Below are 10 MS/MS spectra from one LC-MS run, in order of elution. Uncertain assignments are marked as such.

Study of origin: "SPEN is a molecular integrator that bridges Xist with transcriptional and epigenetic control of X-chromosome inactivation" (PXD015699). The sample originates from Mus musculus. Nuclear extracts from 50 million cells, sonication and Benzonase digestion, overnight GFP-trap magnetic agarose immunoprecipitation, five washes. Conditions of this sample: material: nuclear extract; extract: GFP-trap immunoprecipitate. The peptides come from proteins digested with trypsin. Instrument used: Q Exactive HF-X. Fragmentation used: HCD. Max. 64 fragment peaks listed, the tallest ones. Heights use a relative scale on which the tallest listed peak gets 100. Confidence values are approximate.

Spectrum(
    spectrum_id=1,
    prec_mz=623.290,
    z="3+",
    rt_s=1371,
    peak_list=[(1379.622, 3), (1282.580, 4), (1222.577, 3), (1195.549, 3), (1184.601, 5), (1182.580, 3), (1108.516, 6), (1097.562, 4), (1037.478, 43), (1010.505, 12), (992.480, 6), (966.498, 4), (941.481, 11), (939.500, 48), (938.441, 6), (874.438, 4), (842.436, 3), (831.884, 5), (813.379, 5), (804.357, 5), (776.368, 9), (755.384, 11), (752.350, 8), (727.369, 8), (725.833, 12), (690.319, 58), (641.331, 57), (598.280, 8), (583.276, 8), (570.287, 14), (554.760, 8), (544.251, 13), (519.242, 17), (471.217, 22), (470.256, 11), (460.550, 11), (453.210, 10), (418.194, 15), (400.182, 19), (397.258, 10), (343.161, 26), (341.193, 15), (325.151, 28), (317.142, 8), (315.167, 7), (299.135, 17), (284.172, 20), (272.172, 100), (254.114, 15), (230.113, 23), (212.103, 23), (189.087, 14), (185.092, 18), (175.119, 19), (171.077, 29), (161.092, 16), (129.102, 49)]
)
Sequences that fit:
- STQTAPSSAPSTGQKS(ph)PR (prob. 99%)
Mods: phosphorylation on S16
Calculated mass: 1866.8473 Da
Cleavages seen: 11 of 17
Neutral mass: 1866.848 Da
Annotated peaks: 161.092 [a(2)] | 171.077 [b(2)-H2O] | 175.119 [y(1)] | 185.092 [int(PS)] | 189.087 [b(2)] | 212.103 [int(TQ-H2O)] | 230.113 [int(TQ)] | 272.172 [y(2)] | 299.135 [b(3)-H2O] | 317.142 [b(3)] | 341.193 [y(3)-H3PO4] | 343.161 [int(APSS)] | 400.182 [b(4)-H2O] | 418.194 [b(4)] | 470.256 [y(9)-H3PO4²⁺] | 471.217 [b(5)-H2O] | 519.242 [y(9)²⁺] | 554.760 [y(10)²⁺] | 598.280 [y(11)²⁺] | 641.331 [y(13)-H3PO4²⁺] | 690.319 [y(13)²⁺] | 725.833 [y(14)²⁺] | 727.369 [y(15)-H3PO4²⁺] | 752.350 [y(6)] | 776.368 [y(15)²⁺] | 813.379 [b(9)-H2O] | 831.884 [y(16)-NH3²⁺] | 939.500 [y(9)-H3PO4] | 1037.478 [y(9)] | 1097.562 [y(11)-H3PO4] | 1108.516 [y(10)] | 1184.601 [y(12)-H3PO4] | 1195.549 [y(11)] | 1282.580 [y(12)] | 1379.622 [y(13)]

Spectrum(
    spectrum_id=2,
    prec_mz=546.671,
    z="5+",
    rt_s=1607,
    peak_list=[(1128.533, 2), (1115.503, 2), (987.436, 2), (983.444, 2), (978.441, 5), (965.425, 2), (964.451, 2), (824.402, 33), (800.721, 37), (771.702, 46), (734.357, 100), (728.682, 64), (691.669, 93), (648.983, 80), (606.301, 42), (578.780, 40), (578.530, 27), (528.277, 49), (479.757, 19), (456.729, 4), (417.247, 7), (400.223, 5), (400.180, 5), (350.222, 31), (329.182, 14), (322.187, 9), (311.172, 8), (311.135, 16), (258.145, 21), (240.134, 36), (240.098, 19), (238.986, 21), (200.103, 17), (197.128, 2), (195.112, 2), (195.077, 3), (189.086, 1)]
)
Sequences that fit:
- ASVAAQQQEETQRVEDREEGSRPK picked at isotope +1 (prob. 90%)
Mods: none
Calculated mass: 2727.3172 Da
Cleavages seen: 7 of 23
Neutral mass: 2728.319 Da (M+1 peak)
Annotated peaks: 200.103 [int(AQ)] | 240.134 [b(3)-H2O] | 258.145 [b(3)] | 311.172 [b(4)-H2O] | 329.182 [b(4)] | 400.223 [b(5)] | 479.757 [y(8)²⁺] | 528.277 [b(6)] | 648.983 [y(16)³⁺] | 691.669 [y(17)³⁺] | 734.357 [y(18)³⁺] | 800.721 [y(20)³⁺] | 824.402 [y(21)³⁺] | 964.451 [y(16)-NH3²⁺]

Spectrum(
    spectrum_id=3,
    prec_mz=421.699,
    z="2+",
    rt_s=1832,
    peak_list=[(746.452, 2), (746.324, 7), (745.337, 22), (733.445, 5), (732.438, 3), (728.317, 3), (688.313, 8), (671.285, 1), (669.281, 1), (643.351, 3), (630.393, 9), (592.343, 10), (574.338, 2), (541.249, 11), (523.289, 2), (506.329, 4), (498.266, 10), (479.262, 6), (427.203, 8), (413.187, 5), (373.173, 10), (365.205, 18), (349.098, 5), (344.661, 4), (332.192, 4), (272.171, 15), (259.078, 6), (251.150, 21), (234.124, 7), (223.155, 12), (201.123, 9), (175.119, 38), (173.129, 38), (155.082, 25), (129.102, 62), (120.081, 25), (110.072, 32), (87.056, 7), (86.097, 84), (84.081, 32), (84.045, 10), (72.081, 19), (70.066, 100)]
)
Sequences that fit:
- PGFNHDR (prob. 98%)
Mods: none
Calculated mass: 841.3831 Da
Cleavages seen: 5 of 6
Neutral mass: 841.383 Da
Annotated peaks: 70.066 [imm. P] | 87.056 [imm. N] | 110.072 [imm. H] | 120.081 [imm. F] | 155.082 [b(2)] | 175.119 [y(1)] | 344.661 [y(5)²⁺] | 373.173 [y(6)²⁺] | 413.187 [precursor-NH3²⁺] | 427.203 [y(3)] | 541.249 [y(4)] | 671.285 [y(5)-NH3] | 688.313 [y(5)] | 728.317 [y(6)-NH3] | 745.337 [y(6)]

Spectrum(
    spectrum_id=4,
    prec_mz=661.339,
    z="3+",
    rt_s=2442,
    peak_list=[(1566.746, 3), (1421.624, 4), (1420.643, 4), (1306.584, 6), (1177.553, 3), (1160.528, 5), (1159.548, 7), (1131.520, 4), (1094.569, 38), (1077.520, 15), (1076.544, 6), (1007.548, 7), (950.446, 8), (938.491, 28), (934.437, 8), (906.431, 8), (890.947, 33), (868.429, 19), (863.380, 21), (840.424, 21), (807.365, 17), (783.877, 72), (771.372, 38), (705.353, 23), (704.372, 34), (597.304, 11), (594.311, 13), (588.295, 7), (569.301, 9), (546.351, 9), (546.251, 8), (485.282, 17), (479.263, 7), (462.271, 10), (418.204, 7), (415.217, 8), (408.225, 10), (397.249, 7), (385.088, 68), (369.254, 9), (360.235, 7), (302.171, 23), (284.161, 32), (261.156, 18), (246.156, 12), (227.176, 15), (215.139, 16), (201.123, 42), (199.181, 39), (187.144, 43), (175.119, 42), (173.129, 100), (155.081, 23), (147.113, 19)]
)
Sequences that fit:
- SLTISASGSTTRDPQAFNK picked at isotope +1 (prob. 99%)
Mods: none
Calculated mass: 1979.9912 Da
Cleavages seen: 9 of 18
Neutral mass: 1980.995 Da (M+1 peak)
Annotated peaks: 147.113 [y(1)] | 173.129 [a(2)] | 187.144 [int(LT-CO)] | 201.123 [b(2)] | 215.139 [int(LT)] | 261.156 [y(2)] | 284.161 [b(3)-H2O] | 302.171 [b(3)] | 397.249 [b(4)-H2O] | 408.225 [y(3)] | 479.263 [y(4)] | 704.372 [y(6)] | 783.877 [y(15)²⁺] | 840.424 [y(16)²⁺] | 890.947 [y(17)²⁺] | 938.491 [y(18)-H2O²⁺] | 1076.544 [y(9)] | 1566.746 [y(15)]

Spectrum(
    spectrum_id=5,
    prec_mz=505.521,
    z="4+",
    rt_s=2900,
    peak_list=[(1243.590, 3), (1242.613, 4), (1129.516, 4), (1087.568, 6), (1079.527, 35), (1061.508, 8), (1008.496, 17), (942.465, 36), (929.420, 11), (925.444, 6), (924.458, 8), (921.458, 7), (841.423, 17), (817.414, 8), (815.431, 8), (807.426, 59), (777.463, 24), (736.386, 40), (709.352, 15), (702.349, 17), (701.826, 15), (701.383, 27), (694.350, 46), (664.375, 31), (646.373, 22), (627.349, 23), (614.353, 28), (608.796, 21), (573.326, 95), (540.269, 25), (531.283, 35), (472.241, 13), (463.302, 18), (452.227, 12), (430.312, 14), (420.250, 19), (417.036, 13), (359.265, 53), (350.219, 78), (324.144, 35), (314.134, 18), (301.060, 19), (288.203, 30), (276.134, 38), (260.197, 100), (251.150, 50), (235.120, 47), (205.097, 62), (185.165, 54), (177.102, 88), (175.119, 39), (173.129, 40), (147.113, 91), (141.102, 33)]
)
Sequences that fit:
- VIHLSNLPHSGYSDS(-h2o)AVLK (prob. 35%)
- VIHLSNLPHSGYSD(-h2o)SAVLK (prob. 30%)
- VIHLSNLPHSGYS(-h2o)DSAVLK (prob. 20%)
- something unlisted (prob. 15%)
Too few site-determining ions to place the modification firmly.
Neutral mass: 2018.055 Da
Annotated peaks, assuming the first: 147.113 [y(1)] | 185.165 [a(2)] | 260.197 [y(2)] | 350.219 [b(3)] | 359.265 [y(3)] | 452.227 [y(9)-H2O²⁺] | 463.302 [b(4)] | 614.353 [y(6)] | 646.373 [b(6)-H2O] | 664.375 [b(6)] | 701.383 [y(7)] | 777.463 [b(7)] | 1008.496 [y(10)] | 1242.613 [y(12)]

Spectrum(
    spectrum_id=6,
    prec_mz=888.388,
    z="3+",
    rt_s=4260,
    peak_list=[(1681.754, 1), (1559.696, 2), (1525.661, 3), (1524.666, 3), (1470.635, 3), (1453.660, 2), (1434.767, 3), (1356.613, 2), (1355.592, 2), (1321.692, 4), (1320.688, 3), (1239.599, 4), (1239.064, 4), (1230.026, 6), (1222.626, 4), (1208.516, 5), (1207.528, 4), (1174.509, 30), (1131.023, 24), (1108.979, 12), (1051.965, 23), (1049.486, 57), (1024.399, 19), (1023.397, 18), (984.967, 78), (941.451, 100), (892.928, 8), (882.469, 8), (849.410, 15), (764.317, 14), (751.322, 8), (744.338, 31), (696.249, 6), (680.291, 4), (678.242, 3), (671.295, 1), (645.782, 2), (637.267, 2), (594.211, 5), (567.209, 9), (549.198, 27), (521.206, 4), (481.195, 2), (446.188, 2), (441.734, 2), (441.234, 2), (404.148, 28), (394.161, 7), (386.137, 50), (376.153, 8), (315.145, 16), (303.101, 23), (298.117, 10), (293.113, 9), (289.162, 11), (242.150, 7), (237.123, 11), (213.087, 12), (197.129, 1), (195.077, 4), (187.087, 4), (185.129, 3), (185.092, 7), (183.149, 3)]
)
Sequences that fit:
- WQMNPYDRGSAFAIGSDGLCCQSR picked at isotope +1 (prob. 55%)
- something unlisted (prob. 45%)
Neutral mass: 2662.142 Da (M+1 peak)
Annotated peaks: 298.117 [b(2)-NH3] | 315.145 [b(2)] | 446.188 [b(3)] | 1051.965 [y(20)²⁺] | 1108.979 [y(21)²⁺] | 1174.509 [y(22)²⁺] | 1230.026 [y(23)-NH3²⁺] | 1356.613 [y(13)] | 1453.660 [b(12)] | 1524.666 [b(13)] | 1525.661 [b(13) isotope]

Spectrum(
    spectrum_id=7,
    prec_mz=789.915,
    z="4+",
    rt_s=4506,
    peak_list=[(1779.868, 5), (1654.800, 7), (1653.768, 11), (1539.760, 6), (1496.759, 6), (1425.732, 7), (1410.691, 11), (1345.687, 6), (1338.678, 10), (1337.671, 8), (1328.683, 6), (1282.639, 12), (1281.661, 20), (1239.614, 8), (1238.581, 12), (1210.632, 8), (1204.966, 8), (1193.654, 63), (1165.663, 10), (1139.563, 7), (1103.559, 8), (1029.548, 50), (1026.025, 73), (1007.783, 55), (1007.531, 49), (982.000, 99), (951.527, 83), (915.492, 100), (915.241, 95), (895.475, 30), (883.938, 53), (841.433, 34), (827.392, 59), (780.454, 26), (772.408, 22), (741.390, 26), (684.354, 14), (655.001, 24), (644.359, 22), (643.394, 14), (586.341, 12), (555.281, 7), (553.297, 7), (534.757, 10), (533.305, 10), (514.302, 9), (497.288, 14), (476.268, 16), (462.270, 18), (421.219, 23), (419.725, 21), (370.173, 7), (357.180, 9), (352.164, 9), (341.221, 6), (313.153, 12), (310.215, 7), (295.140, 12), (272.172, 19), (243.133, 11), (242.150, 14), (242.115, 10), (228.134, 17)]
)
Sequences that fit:
- LDQDRLPIIEPVINEESEGIDHNIQIR picked at isotope +1 (prob. 99%)
Mods: none
Calculated mass: 3154.6259 Da
Cleavages seen: 13 of 26
Neutral mass: 3155.631 Da (M+1 peak)
Annotated peaks: 228.134 [int(IN)] | 242.150 [int(IQ)] | 243.133 [int(IE)] | 310.215 [int(PVI)] | 357.180 [b(3)] | 419.725 [b(7)²⁺] | 476.268 [b(8)²⁺] | 553.297 [int(PVINE)] | 643.394 [y(5)] | 655.001 [y(17)³⁺] | 741.390 [b(6)] | 780.454 [y(6)] | 827.392 [y(14)²⁺] | 883.938 [y(15)²⁺] | 895.475 [y(7)] | 951.527 [b(8)] | 982.000 [y(17)²⁺] | 1165.663 [a(10)] | 1193.654 [b(10)] | 1281.661 [y(11)] | 1410.691 [y(12)] | 1425.732 [b(25)-H2O²⁺] | 1539.760 [y(13)] | 1653.768 [y(14)]

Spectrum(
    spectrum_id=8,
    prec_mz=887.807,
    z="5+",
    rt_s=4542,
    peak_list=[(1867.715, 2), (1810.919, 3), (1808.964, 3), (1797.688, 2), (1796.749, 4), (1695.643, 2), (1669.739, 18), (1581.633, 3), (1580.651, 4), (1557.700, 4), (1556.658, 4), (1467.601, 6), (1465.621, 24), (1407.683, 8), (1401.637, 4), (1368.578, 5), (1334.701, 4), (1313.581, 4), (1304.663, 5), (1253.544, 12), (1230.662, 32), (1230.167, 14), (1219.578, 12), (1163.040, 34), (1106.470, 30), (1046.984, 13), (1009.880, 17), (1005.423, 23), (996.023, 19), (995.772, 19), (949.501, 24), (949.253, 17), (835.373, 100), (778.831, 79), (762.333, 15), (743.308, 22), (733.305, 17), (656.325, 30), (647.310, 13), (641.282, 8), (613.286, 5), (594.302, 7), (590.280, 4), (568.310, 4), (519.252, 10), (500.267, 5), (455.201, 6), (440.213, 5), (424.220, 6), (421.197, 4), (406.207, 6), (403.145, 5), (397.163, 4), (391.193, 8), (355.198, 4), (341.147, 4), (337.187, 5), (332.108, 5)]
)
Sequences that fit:
- MHQYRAPGEQDGDALP(ox)LGSSVDILATDDPDFTQDDQQDTR picked at isotope +1 (prob. 90%)
Mods: oxidation on P16
Calculated mass: 4432.9626 Da
Cleavages seen: 15 of 39
Neutral mass: 4433.999 Da (M+1 peak)
Annotated peaks: 332.108 [int(TDD)] | 391.193 [y(3)] | 397.163 [b(3)] | 403.145 [int(ATDD)] | 519.252 [y(4)] | 647.310 [y(5)] | 733.305 [y(12)²⁺] | 743.308 [b(13)²⁺] | 762.333 [y(6)] | 778.831 [b(14)²⁺] | 835.373 [b(15)²⁺] | 1005.423 [y(8)] | 1106.470 [y(9)] | 1253.544 [y(10)] | 1313.581 [b(11)] | 1368.578 [y(11)] | 1465.621 [y(12)] | 1467.601 [b(13)-H2O] | 1556.658 [b(14)] | 1580.651 [y(13)] | 1669.739 [b(15)]

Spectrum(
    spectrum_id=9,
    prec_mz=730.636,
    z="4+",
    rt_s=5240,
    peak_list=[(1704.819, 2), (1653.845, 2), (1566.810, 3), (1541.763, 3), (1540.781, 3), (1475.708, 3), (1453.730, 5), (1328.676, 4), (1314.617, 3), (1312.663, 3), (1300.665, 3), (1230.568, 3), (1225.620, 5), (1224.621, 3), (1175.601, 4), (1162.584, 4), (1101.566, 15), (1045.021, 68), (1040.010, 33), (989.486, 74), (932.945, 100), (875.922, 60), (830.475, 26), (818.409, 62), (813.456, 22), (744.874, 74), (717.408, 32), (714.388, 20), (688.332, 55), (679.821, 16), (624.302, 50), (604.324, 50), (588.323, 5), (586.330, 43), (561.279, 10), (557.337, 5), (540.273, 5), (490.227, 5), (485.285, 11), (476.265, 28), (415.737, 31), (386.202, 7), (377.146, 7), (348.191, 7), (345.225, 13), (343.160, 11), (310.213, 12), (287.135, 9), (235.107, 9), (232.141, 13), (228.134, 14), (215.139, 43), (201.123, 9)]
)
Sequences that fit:
- GTQVYSPEKGRWTELGALDILQMLGR picked at isotope +1 (prob. 90%)
Mods: none
Calculated mass: 2917.5120 Da
Cleavages seen: 8 of 25
Neutral mass: 2918.515 Da (M+1 peak)
Annotated peaks: 232.141 [y(2)] | 287.135 [b(3)] | 345.225 [y(3)] | 386.202 [b(4)] | 476.265 [y(4)] | 604.324 [y(5)] | 717.408 [y(6)] | 1045.021 [b(19)²⁺] | 1101.566 [b(20)²⁺]

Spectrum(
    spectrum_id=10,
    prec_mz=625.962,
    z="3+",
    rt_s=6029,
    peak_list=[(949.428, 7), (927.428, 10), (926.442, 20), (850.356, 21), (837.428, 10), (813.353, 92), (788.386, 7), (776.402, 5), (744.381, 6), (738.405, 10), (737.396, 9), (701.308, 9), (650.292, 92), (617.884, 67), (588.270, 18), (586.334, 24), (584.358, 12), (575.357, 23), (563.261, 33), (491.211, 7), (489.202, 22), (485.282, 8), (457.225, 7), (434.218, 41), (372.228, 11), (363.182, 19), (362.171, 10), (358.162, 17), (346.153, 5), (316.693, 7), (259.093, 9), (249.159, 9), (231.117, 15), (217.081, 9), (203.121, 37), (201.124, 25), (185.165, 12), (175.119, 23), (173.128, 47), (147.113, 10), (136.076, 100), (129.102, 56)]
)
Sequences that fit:
- MVEEVFDVLYSEAMGR picked at isotope +1 (prob. 99%)
Mods: none
Calculated mass: 1873.8590 Da
Cleavages seen: 11 of 15
Neutral mass: 1874.864 Da (M+1 peak)
Annotated peaks: 136.076 [imm. Y] | 175.119 [y(1)] | 203.121 [a(2)] | 217.081 [int(SE)] | 231.117 [b(2)] | 259.093 [int(EE)] | 346.153 [y(3)-NH3] | 358.162 [int(VEE)] | 362.171 [int(VFD)] | 363.182 [y(3)] | 434.218 [y(4)] | 489.202 [b(4)] | 491.211 [int(EVFD)] | 563.261 [y(5)] | 588.270 [b(5)] | 650.292 [y(6)] | 813.353 [y(7)] | 850.356 [b(7)] | 926.442 [y(8)] | 949.428 [b(8)]